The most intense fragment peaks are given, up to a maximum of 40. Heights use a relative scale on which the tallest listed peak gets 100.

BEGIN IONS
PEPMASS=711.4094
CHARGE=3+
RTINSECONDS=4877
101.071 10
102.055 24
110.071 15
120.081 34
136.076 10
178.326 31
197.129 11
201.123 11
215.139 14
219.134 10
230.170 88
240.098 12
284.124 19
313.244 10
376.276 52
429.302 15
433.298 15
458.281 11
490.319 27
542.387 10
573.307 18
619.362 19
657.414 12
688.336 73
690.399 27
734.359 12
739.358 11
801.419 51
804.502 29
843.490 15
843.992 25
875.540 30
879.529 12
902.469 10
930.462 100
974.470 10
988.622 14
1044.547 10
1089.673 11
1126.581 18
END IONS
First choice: (+229.16)-DIDDLELTLAK(+72.02)VEK(+229.16) [likely]
Precursor neutral mass: 2131.206 Da
Interpreted peaks: 930.462: b6 | 230.170: cleaved tag | 688.336: b4 | 376.276: y1 | 801.419: b5 | 875.540: y5 | 804.502: y4 | 102.055: imm E | 1126.581: b8-H2O | 573.307: b3 | 215.139: int. LT | 988.622: y6 | 1089.673: y7 | 458.281: b2 | 197.129: int. LT-H2O | 902.469: a6

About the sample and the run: Sample origin: Mus musculus. The sample: strain: C57BL/6J; material: quadriceps muscle; extract: TiO2 phosphopeptide enrichment (acetyl-lysine flow-through); sex: male; mixed groups: young, aged, aged + Corylin, pooled reference. Protease for the digest: trypsin. Measurements were performed with Orbitrap Fusion Lumos as the instrument.